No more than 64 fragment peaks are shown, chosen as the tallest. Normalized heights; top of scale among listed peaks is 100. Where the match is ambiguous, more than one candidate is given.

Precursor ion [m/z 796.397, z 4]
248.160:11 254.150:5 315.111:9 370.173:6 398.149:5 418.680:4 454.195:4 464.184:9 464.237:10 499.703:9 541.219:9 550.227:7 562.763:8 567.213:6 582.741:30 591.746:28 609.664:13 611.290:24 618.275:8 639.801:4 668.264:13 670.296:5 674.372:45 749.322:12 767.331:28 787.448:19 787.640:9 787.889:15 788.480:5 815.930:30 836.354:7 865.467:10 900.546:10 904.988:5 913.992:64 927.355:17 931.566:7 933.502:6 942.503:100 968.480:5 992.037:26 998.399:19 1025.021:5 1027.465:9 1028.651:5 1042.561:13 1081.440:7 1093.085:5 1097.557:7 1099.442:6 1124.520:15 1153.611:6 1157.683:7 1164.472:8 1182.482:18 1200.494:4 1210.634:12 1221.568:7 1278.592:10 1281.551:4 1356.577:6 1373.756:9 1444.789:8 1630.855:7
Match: DAEHNTVC(+57.02)ATTVGPVGEASEEKILPISETK [99%]
Formula: C134H220N36O51S
From protein: Protein SON (Son, Q9QX47)
Species: Mus musculus
Stretches of unproven order: D1-N5, G16-E17, S19-E20, E21-K22, P25-I26, S27-E28, T29-K30
Ions assigned:
248.160 11 y2
254.150 5 VGP internal
315.111 9 ?
370.173 6 ?
398.149 5 ?
418.680 4 ?
454.195 4 ?
464.184 9 b8^2
464.237 10 y4
499.703 9 b9^2
541.219 9 b10-H2O^2
550.227 7 b10^2
562.763 8 ?
567.213 6 b5
582.741 30 ?
591.746 28 b11-H2O^2
609.664 13 y17^3
611.290 24 ?
618.275 8 ?
639.801 4 ?
668.264 13 b6
670.296 5 ?
674.372 45 y6
749.322 12 b7-H2O
767.331 28 b7
787.448 19 ?
787.640 9 ?
787.889 15 ?
788.480 5 ?
815.930 30 y15^2
836.354 7 ?
865.467 10 y16^2
900.546 10 y8
904.988 5 y17-H2O^2
913.992 64 y17^2
927.355 17 b8
931.566 7 ?
933.502 6 y18-H2O^2
942.503 100 y18^2
968.480 5 ?
992.037 26 y19^2
998.399 19 b9
1025.021 5 ?
1027.465 9 ?
1028.651 5 ?
1042.561 13 y20^2
1081.440 7 b10-H2O
1093.085 5 y21^2
1097.557 7 ?
1099.442 6 b10
1124.520 15 ?
1153.611 6 ?
1157.683 7 y10
1164.472 8 ?
1182.482 18 b11-H2O
1200.494 4 b11
1210.634 12 ?
1221.568 7 ?
1278.592 10 ?
1281.551 4 b12-H2O
1356.577 6 b13
1373.756 9 y12
1444.789 8 y13
1630.855 7 y15

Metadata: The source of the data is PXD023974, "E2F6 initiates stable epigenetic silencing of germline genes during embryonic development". The material is from Mus musculus. Recorded for this sample: strain: E14TG2a embryonic stem cells; material: nuclear extract; genotype: control (no tagged E2F6); treatment: anti-HA immunoprecipitation. Instrument of acquisition: Q Exactive Plus.